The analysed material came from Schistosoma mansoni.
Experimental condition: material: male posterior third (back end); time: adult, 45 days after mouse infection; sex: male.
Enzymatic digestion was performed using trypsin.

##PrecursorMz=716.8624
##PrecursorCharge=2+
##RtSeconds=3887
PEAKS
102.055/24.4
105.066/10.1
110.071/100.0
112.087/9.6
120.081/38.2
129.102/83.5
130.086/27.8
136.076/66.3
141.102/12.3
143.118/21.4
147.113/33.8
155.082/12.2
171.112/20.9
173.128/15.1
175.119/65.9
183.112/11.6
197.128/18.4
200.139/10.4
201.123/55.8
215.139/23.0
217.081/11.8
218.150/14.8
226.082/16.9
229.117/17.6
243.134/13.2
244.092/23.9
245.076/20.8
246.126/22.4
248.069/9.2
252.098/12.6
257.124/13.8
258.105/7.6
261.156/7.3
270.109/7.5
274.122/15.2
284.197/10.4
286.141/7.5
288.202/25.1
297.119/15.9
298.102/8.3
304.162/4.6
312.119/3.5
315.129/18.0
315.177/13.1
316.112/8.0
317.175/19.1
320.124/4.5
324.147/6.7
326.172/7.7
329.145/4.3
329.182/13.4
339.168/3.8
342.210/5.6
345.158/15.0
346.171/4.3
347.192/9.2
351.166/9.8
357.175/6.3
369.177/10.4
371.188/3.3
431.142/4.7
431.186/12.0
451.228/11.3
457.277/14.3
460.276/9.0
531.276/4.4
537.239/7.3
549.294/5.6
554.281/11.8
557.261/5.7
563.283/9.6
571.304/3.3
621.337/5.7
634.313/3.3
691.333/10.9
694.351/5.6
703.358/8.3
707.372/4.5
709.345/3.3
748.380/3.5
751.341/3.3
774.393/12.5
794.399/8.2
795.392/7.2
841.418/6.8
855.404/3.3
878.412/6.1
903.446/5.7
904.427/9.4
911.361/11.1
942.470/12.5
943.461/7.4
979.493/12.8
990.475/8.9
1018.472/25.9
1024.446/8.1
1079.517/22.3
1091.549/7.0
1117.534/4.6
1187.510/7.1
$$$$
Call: DLLTGLEHGGGAHR [probable]
PTMs: none
Calculated mass: 1431.7219 Da
Intensity explained: 22%
Order taken from the database: D1-L2, G5-E7, G9-H13
Annotated peaks: y1 = 175.119, y6 = 554.281, y7 = 691.333, y7^2 = 346.171, y10 = 990.475, y11 = 1091.549, b2 = 229.117, a2 = 201.123, imm(E) = 102.055, imm(H) = 110.071, imm(R-17) = 112.087